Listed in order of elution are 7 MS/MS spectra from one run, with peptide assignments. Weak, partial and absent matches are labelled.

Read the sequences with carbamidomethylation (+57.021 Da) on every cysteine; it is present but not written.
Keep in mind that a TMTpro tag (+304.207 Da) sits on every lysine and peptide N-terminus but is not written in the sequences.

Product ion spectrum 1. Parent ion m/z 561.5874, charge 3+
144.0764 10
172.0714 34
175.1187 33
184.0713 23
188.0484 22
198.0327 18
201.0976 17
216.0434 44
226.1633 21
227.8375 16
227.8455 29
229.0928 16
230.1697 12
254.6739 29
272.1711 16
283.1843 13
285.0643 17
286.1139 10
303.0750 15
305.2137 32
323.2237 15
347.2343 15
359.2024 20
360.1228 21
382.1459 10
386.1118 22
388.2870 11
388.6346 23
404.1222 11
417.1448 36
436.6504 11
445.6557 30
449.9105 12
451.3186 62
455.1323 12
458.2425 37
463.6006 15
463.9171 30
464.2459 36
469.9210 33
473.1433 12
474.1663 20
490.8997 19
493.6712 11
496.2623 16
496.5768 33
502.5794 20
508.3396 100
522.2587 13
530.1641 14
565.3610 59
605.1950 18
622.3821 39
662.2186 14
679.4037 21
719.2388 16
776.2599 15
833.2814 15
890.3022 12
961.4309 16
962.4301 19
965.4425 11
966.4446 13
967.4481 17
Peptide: no confident match

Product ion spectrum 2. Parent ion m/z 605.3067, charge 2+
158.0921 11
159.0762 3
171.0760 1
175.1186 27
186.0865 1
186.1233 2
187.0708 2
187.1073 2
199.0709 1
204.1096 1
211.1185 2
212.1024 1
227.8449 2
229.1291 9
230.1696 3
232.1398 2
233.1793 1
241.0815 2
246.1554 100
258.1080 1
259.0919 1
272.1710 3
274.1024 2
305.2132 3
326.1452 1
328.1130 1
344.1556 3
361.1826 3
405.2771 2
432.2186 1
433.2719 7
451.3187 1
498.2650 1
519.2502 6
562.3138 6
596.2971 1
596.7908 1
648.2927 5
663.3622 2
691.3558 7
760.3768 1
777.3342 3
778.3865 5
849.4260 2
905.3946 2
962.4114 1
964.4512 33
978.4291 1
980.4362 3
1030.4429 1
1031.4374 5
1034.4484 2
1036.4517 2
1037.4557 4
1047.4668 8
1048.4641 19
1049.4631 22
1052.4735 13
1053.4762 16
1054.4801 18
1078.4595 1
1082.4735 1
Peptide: QEESADAR [confident]
Mods: only the fixed ones | Calculated monoisotopic mass: 1208.5958 Da | Mass error: +2.5 ppm | Explained intensity: 62% | Source protein: Protein flightless-1 homolog (FLII, Q13045)
Ion assignments: {"y1-NH3": 158.0921, "internal SA": 159.0762, "y1": 175.1186, "internal AD": 187.0708, "y2-NH3": 229.1291, "internal EE-H2O": 241.0815, "y2": 246.1554, "internal ADA": 258.1080, "internal EE": 259.0919, "internal SAD": 274.1024, "cleaved tag": 305.2132, "y3-NH3": 344.1556, "y3": 361.1826, "a1": 405.2771, "y4": 432.2186, "b1": 433.2719, "y5": 519.2502, "b2": 562.3138, "p-H2O++": 596.2971, "p-NH3++": 596.7908, "y6": 648.2927, "a3": 663.3622, "b3": 691.3558, "b4-H2O": 760.3768, "y7": 777.3342, "b4": 778.3865, "b5": 849.4260, "b6": 964.4512}

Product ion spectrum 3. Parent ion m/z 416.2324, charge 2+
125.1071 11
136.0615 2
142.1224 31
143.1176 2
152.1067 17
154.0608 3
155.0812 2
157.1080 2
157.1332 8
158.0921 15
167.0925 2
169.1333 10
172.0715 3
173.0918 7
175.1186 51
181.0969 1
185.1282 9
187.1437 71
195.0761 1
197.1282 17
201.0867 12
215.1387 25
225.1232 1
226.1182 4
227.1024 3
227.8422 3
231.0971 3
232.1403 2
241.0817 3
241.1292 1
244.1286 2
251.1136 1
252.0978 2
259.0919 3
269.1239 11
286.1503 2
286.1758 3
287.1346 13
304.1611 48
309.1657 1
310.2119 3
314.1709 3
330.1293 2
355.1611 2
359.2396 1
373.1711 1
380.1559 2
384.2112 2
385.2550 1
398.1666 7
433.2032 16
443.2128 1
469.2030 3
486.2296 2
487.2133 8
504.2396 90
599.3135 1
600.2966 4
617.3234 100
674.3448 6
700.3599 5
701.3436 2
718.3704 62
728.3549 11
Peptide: no confident match

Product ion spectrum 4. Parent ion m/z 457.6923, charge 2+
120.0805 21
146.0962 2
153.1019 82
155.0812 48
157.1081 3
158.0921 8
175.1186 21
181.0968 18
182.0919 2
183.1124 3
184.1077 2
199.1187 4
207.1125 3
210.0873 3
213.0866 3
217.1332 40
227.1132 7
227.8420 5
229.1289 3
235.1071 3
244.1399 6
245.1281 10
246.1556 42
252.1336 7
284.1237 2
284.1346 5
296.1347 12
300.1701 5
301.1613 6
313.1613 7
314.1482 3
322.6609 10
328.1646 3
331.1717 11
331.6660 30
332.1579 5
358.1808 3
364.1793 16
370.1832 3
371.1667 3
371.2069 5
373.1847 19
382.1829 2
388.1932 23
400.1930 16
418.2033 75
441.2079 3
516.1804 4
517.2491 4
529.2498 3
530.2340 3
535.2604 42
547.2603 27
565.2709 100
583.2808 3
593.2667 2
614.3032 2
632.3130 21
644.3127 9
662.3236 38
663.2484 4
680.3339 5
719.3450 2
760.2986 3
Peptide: no confident match

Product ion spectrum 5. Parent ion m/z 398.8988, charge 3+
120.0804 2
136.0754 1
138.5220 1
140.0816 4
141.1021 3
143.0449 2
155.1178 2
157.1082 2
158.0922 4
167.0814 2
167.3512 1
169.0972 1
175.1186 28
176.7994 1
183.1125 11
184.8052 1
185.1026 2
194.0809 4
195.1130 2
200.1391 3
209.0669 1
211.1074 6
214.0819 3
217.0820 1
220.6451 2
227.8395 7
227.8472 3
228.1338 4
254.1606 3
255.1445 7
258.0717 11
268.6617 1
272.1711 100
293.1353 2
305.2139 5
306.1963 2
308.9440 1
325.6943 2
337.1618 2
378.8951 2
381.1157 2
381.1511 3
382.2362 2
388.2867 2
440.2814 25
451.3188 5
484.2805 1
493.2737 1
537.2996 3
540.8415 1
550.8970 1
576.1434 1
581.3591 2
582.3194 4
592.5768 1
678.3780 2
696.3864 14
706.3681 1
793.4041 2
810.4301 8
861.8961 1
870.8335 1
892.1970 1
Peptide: no confident match

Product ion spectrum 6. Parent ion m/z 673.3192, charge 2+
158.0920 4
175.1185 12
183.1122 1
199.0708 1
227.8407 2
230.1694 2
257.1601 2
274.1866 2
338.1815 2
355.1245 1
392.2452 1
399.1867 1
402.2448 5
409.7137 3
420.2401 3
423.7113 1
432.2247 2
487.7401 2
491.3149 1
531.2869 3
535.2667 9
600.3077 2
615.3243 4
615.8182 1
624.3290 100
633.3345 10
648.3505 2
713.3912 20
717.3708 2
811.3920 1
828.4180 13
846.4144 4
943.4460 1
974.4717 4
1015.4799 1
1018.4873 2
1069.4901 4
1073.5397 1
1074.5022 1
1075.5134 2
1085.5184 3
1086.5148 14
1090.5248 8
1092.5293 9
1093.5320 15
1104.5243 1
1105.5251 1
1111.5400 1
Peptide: DDIS[+79.9663]EQVR [confident]
Mods: phosphorylation on S4 | Calculated monoisotopic mass: 1344.6247 Da | Mass error: -0.6 ppm | Explained intensity: 65% | Source protein: Transmembrane protein 184C (TMEM184C, Q9NVA4)
Ion assignments: {"y1-NH3": 158.0920, "y1": 175.1185, "y2-NH3": 257.1601, "y2": 274.1866, "a1": 392.2452, "y3": 402.2448, "b1": 420.2401, "y4": 531.2869, "b2": 535.2667, "y5-H3PO4": 600.3077, "p-H3PO4++": 624.3290, "b3": 648.3505, "y6-H3PO4": 713.3912, "b4-H3PO4": 717.3708, "y7-H3PO4": 828.4180, "b5-H3PO4": 846.4144, "b6-H3PO4": 974.4717, "b7-H3PO4": 1073.5397}

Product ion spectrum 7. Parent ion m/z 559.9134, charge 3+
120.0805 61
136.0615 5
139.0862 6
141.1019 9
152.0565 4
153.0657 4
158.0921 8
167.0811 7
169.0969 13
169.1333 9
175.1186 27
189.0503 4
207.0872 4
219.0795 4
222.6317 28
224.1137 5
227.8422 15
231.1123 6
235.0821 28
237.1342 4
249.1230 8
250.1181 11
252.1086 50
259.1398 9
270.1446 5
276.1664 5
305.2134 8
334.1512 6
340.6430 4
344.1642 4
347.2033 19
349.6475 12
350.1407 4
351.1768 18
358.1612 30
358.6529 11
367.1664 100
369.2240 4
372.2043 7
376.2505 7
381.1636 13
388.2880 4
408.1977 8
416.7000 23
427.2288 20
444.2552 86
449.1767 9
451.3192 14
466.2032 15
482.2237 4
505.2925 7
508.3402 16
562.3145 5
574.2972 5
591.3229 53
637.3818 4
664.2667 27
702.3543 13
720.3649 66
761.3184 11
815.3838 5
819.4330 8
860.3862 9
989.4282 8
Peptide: none found

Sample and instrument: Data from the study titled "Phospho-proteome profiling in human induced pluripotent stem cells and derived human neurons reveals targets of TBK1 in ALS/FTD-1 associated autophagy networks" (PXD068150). Sampled organism(s): Homo sapiens. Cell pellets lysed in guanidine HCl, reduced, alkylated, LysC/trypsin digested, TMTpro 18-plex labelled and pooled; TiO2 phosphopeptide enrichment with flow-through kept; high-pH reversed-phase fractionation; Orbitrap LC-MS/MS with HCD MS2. The proteins underwent trypsin digestion. The technique used to fragment the peptides was HCD.